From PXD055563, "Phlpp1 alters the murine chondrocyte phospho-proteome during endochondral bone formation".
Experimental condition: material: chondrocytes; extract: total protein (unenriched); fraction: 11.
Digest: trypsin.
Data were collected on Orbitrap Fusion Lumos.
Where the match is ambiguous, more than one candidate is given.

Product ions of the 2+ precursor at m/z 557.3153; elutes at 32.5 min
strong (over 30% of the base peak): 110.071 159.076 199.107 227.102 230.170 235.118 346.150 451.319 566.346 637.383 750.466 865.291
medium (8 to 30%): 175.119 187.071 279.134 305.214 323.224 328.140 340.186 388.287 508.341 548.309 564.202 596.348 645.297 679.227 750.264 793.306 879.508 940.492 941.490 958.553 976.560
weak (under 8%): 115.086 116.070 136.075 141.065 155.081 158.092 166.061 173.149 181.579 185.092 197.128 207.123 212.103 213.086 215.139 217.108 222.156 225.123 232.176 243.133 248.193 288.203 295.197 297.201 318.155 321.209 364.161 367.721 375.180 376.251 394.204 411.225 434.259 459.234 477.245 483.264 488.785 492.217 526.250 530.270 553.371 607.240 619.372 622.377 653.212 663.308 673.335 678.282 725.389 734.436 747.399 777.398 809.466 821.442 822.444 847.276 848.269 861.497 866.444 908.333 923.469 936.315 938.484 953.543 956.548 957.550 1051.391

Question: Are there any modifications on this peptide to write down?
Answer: Modified: yes (a TMTpro tag on K7).

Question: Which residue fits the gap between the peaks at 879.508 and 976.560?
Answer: The residue mass of proline (P) is 97.053, which matches the gap of 97.052.

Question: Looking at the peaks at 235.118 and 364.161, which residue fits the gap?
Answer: The residue matching the gap of 129.043 is glutamate (E), residue mass 129.043.

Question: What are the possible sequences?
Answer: {"HPELADK(+304.21)": "99%"}

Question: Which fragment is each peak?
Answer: 110.071: immonium H, 159.076: internal AD-CO, 187.071: internal AD, 199.107: internal PE-CO, 207.123: a2, 215.139: internal EL-CO, 217.108: b2-H2O, 225.123: internal EL-H2O, 227.102: internal PE, 235.118: b2, 243.133: internal EL, 305.214: whole tag, 340.186: internal PEL, 346.150: b3-H2O, 364.161: b3, 411.225: internal PELA, 451.319: y1, 459.234: b4-H2O, 477.245: b4, 488.785: y6(2+), 526.250: internal PELAD, 530.270: b5-H2O, 548.309: precursor-H2O(2+), 566.346: y2, 619.372: y3-H2O, 637.383: y3, 645.297: b6-H2O, 663.308: b6, 750.466: y4, 861.497: y5-H2O, 879.508: y5, 958.553: y6-H2O, 976.560: y6